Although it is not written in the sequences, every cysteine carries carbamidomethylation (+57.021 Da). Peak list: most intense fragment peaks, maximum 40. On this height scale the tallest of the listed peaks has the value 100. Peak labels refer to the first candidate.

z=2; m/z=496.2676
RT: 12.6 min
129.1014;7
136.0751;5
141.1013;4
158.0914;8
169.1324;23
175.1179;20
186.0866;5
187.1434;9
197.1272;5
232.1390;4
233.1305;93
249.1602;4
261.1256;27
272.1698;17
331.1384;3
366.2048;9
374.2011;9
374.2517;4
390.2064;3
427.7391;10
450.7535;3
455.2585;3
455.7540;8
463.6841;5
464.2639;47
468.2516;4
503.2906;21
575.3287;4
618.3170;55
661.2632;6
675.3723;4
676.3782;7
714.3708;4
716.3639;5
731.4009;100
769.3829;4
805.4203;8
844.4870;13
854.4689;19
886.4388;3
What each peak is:
m/z 175.1179: y1
m/z 374.2517: y3
m/z 503.2906: y4
m/z 618.3170: y5
m/z 731.4009: y6
m/z 366.2048: y6^2+
m/z 844.4870: y7
m/z 261.1256: b2
m/z 158.0914: y1-17
m/z 714.3708: y6-17
m/z 197.1272: b2-64
m/z 233.1305: a2
m/z 464.2639: parent-64^2+
Interpretation: M(+15.99)IIDEAKR (confidence 0.99)
Elemental formula: C41H74N12O14S
Calculated mass: 990.5168 Da
Error: +3.9 ppm
Share of listed intensity explained: 68%
Backbone bonds with an ion: 6 of 7
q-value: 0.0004

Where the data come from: Sample source (organism): Caenorhabditis elegans. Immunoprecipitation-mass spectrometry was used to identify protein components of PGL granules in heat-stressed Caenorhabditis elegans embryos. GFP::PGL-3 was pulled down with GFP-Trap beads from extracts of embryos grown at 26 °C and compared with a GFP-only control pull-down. The sample: material: embryos; treatment: heat stress (26 °C); extract: GFP-Trap immunoprecipitation. The digesting enzyme was trypsin. How were the spectra acquired? On Orbitrap Exploris 480, using HCD.